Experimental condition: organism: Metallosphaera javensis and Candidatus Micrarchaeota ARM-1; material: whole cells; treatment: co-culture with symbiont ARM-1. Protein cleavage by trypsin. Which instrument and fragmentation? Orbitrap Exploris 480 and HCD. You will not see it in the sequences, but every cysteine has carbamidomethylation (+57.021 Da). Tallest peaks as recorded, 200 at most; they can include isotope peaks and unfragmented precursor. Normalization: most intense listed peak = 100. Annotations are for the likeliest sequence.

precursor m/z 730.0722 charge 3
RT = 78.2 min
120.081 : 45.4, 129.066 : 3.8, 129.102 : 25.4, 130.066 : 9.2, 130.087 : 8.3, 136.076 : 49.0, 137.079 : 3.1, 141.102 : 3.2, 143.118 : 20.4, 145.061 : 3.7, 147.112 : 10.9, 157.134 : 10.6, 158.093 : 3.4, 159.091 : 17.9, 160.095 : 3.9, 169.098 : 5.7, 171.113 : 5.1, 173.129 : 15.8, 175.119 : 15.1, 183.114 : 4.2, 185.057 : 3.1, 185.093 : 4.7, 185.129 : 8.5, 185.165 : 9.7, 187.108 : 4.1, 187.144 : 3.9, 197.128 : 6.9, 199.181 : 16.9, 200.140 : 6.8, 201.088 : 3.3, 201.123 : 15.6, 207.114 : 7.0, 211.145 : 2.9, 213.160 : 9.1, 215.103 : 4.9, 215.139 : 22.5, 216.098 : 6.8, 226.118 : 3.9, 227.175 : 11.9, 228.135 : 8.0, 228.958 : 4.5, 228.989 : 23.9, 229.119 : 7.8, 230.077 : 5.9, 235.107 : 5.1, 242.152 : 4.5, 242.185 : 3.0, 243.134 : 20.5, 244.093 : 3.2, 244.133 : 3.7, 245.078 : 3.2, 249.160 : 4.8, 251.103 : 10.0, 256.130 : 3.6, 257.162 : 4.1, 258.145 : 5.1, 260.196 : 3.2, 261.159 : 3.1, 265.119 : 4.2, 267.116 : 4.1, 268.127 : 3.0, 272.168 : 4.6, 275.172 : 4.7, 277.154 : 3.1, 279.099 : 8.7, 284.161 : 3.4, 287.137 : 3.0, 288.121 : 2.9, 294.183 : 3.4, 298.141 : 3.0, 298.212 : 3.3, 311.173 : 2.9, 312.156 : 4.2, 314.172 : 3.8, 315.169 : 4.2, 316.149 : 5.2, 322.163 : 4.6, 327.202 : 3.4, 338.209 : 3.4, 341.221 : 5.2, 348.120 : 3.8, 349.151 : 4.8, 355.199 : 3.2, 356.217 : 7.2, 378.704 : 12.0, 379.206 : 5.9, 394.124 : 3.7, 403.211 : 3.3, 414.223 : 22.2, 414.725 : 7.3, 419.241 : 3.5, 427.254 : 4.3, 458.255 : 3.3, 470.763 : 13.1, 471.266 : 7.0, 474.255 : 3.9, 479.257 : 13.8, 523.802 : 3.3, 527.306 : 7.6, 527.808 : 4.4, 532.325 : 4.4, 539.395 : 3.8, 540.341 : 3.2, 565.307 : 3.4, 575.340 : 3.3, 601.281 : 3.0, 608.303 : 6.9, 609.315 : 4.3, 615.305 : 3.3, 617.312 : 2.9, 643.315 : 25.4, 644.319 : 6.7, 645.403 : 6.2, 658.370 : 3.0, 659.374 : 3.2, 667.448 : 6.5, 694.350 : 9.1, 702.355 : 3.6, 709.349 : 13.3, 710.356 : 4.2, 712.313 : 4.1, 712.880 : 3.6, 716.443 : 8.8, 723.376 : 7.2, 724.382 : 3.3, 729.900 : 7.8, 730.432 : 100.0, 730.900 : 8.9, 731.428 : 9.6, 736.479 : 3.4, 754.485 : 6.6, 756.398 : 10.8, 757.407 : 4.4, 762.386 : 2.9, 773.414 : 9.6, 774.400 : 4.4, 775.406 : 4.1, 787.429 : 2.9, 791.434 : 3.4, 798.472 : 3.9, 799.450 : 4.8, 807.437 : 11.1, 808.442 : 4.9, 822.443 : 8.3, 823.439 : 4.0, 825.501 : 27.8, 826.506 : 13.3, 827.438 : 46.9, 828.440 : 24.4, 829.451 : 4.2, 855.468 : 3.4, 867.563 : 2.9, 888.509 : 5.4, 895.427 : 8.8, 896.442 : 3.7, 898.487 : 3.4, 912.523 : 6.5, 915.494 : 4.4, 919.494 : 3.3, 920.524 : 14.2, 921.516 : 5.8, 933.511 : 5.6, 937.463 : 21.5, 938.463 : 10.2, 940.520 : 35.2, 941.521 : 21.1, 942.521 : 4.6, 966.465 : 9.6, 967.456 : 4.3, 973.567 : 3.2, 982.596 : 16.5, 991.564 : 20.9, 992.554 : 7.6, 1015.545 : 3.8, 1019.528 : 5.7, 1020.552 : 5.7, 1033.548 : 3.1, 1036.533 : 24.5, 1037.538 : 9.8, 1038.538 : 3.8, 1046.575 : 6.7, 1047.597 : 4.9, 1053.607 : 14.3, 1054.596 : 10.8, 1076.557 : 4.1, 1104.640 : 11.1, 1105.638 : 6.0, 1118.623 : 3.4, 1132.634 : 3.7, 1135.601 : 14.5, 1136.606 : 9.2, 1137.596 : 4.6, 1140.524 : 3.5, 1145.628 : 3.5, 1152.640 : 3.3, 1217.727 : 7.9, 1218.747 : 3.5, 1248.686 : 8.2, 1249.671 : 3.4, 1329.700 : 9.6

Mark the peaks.
120.08 [immonium F], 129.10 [y1-H2O], 130.09 [y1-NH3], 147.11 [y1], 257.16 [y2-H2O], 258.15 [y2-NH3], 275.17 [y2], 288.12 [internal TEG], 298.21 [internal IAI], 314.17 [internal VVD], 315.17 [internal GSVA], 322.16 [b7++], 378.70 [b8++], 379.21 [b8++ isotope], 403.21 [y7-NH3++], 414.22 [b9++], 414.73 [b9++ isotope], 427.25 [internal LVVD], 470.76 [b10++], 471.27 [b10++ isotope], 479.26 [y4], 527.31 [b11++], 527.81 [b11++ isotope], 608.30 [y5], 643.32 [b7], 644.32 [b7 isotope], 709.35 [y6], 710.36 [y6 isotope], 756.40 [b8], 757.41 [b8 isotope], 822.44 [y7], 823.44 [y7 isotope], 827.44 [b9], 828.44 [b9 isotope], 829.45 [b9 2nd isotope], 855.47 [b17++], 912.52 [a10], 937.46 [y8], 938.46 [y8 isotope], 940.52 [b10], 941.52 [b10 isotope], 942.52 [b10 2nd isotope], 1036.53 [y9], 1037.54 [y9 isotope], 1038.54 [y9 2nd isotope], 1053.61 [b11], 1135.60 [y10], 1136.61 [y10 isotope], 1248.69 [y11]

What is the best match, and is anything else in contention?
- RGGSVADIAILVVDITEGFQK (confident)